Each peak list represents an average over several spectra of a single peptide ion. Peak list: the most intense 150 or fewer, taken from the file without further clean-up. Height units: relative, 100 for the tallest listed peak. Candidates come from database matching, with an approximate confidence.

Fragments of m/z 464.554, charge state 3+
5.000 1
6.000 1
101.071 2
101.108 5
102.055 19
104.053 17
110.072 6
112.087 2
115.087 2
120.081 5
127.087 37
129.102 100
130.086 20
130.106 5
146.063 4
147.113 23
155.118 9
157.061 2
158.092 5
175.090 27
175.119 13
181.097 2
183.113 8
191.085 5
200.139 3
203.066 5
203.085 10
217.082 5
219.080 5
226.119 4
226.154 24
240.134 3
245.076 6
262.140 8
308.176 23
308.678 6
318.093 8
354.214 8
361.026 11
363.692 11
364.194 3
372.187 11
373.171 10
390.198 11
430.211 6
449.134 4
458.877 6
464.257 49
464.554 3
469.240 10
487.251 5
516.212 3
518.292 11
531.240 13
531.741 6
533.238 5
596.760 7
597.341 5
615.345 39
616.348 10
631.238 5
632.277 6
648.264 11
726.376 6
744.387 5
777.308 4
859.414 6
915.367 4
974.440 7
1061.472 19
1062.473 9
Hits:
1. KAMSDDEPKQDK, probability 99%
PTMs: none; Chemical formula: C56H94N16O23S; Bond coverage: 11 of 11
What each peak is: y1 = 147.113 | y2 = 262.140 | y3 = 390.198 | y4 = 518.292 | y5 = 615.345 | y5++ = 308.176 | y6 = 744.387 | y7 = 859.414 | y7++ = 430.211 | y8 = 974.440 | y9 = 1061.472 | y9++ = 531.240 | y10++ = 596.760 | y11++ = 632.277 | b2 = 200.139 | b5 = 533.238 | b6 = 648.264 | b7 = 777.308 | y1-H2O = 129.102 | y1-NH3 = 130.086 | y3-H2O = 372.187 | y3-NH3 = 373.171 | y5-H2O = 597.341 | y6-H2O = 726.376 | y6-H2O++ = 363.692 | b2-NH3 = 183.113 | b5-NH3 = 516.212 | b6-NH3 = 631.238 | a1 = 101.108 | prec-NH3+++ = 458.877 | prec+++ = 464.554 | int. AM-CO = 175.090 | int. MS-CO = 191.085 | int. SD = 203.066 | int. AM = 203.085 | int. DE-CO = 217.082 | int. MS = 219.080 | int. PK = 226.154 | int. DE = 245.076 | int. SDD = 318.093 | int. PKQ = 354.214 | int. MSDD = 449.134 | int. PKQD = 469.240 | immonium Q = 101.071 | immonium E = 102.055 | immonium M = 104.053 | y1-H2O M+1 = 130.106 | y5++ M+1 = 308.678 | y6-H2O++ M+1 = 364.194 | y9++ M+1 = 531.741 | y5 M+1 = 616.348 | y9 M+1 = 1062.473

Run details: Sample from Escherichia coli. Ion dissociation was performed by HCD.